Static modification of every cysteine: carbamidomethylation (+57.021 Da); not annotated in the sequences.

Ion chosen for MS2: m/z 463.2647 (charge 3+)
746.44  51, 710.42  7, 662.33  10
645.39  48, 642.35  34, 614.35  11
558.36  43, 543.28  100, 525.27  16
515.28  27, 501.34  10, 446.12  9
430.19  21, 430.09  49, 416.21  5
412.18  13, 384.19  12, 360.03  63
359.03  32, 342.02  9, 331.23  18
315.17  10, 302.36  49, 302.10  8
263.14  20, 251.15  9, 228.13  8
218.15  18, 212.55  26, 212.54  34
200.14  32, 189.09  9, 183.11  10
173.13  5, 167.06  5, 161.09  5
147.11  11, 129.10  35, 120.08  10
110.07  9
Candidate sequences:
  KGDEIVTSGGILAK	confident
Mods: none
Formula: C60H106N16O21
Calculated monoisotopic mass: 1386.7718 Da
Precursor error: +0.3 ppm
Cleavages seen: 9 of 13
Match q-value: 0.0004
Source protein: Sec translocon accessory complex subunit YajC (yajC, A0A129BXR8)
Location: 60-73
Taxon: Legionella pneumophila
Precursor neutral mass: 1386.772 Da
What each peak is:
746.44  51 y8, 710.42  7 none, 662.33  10 none
645.39  48 y7, 642.35  34 b6, 614.35  11 a6
558.36  43 y6, 543.28  100 b5, 525.27  16 b5-H2O
515.28  27 a5, 501.34  10 y5, 446.12  9 none
430.19  21 b4, 430.09  49 none, 416.21  5 none
412.18  13 b4-H2O, 384.19  12 none, 360.03  63 none
359.03  32 none, 342.02  9 none, 331.23  18 y3
315.17  10 internal SGGI, 302.36  49 none, 302.10  8 internal GDE
263.14  20 b5-H2O^2, 251.15  9 none, 228.13  8 internal GGI
218.15  18 y2, 212.55  26 none, 212.54  34 none
200.14  32 y2-H2O, 189.09  9 internal TS, 183.11  10 none
173.13  5 none, 167.06  5 none, 161.09  5 internal TS-CO
147.11  11 y1, 129.10  35 y1-H2O, 120.08  10 none
110.07  9 none

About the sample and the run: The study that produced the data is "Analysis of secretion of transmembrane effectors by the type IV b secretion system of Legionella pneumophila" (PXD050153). Sample origin: Legionella pneumophila. Protein digestion was performed with trypsin. The peptide ions were fragmented by HCD; the mass spectrometer was Q Exactive.